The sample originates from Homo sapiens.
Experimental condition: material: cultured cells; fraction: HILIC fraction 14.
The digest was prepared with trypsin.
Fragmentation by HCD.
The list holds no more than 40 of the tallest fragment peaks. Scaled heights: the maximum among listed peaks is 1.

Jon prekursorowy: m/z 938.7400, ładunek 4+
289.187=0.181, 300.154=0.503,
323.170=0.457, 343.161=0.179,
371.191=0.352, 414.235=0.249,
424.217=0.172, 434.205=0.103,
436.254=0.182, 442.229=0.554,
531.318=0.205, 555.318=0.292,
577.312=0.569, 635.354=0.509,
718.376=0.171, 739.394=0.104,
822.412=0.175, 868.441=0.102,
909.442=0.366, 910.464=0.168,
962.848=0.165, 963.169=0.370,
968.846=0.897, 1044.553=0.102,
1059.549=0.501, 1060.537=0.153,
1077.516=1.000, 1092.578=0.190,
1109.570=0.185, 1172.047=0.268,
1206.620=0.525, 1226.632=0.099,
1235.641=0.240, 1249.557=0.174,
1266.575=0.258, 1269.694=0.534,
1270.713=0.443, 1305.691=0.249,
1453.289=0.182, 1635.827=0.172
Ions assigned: [(289.187, "y3 +AAK"), (531.318, "y5 +EI"), (1044.553, "y10"), (1269.694, "y12 +PK"), (635.354, "y12(2+)"), (1206.620, "y22(2+)"), (968.846, "y27(3+)"), (300.154, "b3 +AEV"), (371.191, "b4 +A"), (442.229, "b5 +A"), (555.318, "b6 +I"), (718.376, "b7 +Y"), (414.235, "y8-NH3(2+)"), (1226.632, "y23-NH3(2+)"), (424.217, "b5-H2O"), (323.170, "internal PPQ"), (436.254, "internal PPQI")]
Peptide call: AEVAAIYEPPQIGTQNSLELLEDPKAEVVDEIAAK isolated at M+1
Assignment confidence: more likely than not, 70%
Next best: AEVAAIYEPPQIGTQN(deam)SLELLEDPKAEVVDEIAAK, less likely, 15%
Either deamidation, or the instrument picked a heavier isotope.
Precursor neutral mass: 3750.931 Da (M+1 peak)